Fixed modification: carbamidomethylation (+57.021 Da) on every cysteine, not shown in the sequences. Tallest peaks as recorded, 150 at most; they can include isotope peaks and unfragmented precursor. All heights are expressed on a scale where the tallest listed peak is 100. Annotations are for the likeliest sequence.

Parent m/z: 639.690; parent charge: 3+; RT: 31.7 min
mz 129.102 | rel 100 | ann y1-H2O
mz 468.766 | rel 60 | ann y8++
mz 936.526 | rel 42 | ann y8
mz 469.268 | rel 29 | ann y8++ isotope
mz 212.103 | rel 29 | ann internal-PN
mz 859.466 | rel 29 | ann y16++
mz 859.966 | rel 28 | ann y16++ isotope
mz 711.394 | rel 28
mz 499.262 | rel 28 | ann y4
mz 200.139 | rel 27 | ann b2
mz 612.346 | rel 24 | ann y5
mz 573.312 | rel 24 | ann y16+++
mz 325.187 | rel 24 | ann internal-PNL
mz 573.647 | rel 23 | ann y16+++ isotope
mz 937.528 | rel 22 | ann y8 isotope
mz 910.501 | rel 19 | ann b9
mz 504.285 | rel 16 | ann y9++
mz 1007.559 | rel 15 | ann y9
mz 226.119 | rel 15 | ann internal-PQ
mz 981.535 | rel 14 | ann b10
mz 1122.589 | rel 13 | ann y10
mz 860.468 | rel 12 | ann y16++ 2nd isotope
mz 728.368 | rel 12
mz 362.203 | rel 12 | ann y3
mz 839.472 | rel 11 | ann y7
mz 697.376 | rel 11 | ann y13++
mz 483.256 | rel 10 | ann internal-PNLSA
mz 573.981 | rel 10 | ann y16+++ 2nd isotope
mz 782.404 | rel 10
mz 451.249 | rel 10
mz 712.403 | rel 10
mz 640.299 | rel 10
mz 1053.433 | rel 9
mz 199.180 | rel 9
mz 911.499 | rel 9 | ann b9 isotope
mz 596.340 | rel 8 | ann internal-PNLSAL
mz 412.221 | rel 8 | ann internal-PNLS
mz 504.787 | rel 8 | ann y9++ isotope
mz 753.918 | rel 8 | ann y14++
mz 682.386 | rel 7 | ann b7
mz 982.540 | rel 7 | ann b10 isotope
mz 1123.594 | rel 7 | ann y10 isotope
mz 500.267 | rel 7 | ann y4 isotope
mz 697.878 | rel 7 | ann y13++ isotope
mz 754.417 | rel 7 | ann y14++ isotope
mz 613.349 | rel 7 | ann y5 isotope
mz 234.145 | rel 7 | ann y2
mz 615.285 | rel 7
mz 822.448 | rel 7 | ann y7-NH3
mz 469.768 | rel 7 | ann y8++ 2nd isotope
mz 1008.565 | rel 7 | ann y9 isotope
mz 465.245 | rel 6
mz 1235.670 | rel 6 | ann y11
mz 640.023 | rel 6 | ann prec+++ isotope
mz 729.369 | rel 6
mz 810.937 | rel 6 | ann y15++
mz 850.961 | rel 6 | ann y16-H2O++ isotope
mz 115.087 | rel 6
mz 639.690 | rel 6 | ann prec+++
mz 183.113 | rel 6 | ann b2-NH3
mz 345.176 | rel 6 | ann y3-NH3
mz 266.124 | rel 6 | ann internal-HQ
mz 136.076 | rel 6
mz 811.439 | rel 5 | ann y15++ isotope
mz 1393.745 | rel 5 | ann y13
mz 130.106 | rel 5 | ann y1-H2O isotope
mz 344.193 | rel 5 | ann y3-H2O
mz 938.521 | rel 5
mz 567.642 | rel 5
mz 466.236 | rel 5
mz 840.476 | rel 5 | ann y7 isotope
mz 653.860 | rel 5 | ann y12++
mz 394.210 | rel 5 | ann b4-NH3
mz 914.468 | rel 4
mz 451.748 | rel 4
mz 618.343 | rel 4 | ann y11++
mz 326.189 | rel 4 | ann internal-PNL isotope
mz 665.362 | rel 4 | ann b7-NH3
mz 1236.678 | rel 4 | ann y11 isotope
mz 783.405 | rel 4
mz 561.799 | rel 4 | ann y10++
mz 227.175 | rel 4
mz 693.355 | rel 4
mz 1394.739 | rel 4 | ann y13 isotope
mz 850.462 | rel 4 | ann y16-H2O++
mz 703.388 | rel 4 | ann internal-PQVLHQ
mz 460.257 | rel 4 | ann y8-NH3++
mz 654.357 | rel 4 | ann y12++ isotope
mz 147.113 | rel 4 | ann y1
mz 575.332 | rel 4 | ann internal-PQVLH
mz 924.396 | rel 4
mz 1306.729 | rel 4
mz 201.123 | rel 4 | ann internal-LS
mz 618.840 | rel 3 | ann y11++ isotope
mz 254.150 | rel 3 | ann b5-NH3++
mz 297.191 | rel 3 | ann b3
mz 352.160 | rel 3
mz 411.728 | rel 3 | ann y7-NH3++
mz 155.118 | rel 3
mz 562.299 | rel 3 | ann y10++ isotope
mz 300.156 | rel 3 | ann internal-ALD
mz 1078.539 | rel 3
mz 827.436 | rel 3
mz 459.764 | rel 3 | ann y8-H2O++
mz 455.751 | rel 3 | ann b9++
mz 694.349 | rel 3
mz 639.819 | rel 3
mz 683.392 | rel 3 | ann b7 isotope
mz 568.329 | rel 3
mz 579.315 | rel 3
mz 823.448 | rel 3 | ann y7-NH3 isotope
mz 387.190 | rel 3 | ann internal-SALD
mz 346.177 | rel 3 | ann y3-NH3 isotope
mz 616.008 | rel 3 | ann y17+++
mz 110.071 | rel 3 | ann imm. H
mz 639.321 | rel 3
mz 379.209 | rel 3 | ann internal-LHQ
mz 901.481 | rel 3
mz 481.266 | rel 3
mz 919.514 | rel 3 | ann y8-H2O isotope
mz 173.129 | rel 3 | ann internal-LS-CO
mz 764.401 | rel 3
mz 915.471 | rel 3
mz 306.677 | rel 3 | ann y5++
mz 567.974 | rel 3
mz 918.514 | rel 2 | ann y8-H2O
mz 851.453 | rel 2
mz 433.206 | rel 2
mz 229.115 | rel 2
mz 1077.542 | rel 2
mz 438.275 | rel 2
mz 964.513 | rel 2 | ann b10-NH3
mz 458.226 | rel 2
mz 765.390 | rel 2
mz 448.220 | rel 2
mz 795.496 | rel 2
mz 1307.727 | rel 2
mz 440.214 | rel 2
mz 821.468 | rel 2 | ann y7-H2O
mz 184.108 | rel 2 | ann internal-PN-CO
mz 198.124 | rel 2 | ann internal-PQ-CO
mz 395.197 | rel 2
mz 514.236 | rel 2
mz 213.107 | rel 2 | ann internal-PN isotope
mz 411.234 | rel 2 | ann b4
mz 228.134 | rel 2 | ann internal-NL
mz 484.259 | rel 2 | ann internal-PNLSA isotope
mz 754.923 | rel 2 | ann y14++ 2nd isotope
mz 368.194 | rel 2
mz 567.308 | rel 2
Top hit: AKPNLSALDAPQVLHQSK (99%)
Mods: none; Chemical formula: C84H141N25O26; Intensity explained: 80%; Backbone bonds with an ion: 16 of 17; Observed mass: 1916.048 Da; Stretches of unproven order: Q12-V13

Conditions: Sample details: run type: standard. The fragmentation method was HCD. These are synthetic peptides, not a digest.